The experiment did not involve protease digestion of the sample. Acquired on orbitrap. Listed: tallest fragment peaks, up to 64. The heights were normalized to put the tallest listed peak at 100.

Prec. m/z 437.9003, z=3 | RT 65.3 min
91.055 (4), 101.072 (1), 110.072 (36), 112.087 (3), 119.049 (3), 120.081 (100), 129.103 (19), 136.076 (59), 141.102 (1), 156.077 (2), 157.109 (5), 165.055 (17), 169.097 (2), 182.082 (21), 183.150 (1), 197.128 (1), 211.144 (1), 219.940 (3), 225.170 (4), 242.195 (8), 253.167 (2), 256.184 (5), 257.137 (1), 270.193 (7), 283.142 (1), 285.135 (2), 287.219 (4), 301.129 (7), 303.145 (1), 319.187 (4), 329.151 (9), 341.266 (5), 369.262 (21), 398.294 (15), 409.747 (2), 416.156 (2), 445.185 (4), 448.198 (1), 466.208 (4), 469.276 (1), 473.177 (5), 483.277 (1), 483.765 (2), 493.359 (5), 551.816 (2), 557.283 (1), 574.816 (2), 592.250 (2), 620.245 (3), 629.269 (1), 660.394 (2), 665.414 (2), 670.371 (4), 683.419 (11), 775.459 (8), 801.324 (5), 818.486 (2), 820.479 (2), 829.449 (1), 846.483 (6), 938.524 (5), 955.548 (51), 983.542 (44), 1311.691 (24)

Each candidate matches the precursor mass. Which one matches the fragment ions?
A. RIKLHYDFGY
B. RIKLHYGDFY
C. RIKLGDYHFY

Answer: C
Count of matched b and y ions: 4 for A, 6 for B and 10 for C.

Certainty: 99%
Fragment annotation:
  182.082 y1
  329.151 y2
  466.208 y3
  629.269 y4
  801.324 y6
  270.193 b2
  398.294 b3
  683.419 b6
  846.483 b7
  983.542 b8
  448.198 y3-H2O
  253.167 b2-NH3
  493.359 b4-H2O
  665.414 b6-H2O
  829.449 b7-NH3
  483.277 b8-H2O 2+
  483.765 b8-NH3 2+
  242.195 a2
  818.486 a7
  955.548 a8
  1311.691 parent
  257.137 int. HF-CO
  285.135 int. HF
  301.129 int. YH
  416.156 int. DYH
  473.177 int. GDYH
  110.072 immonium H
  112.087 immonium R-NH3
  120.081 immonium F
  136.076 immonium Y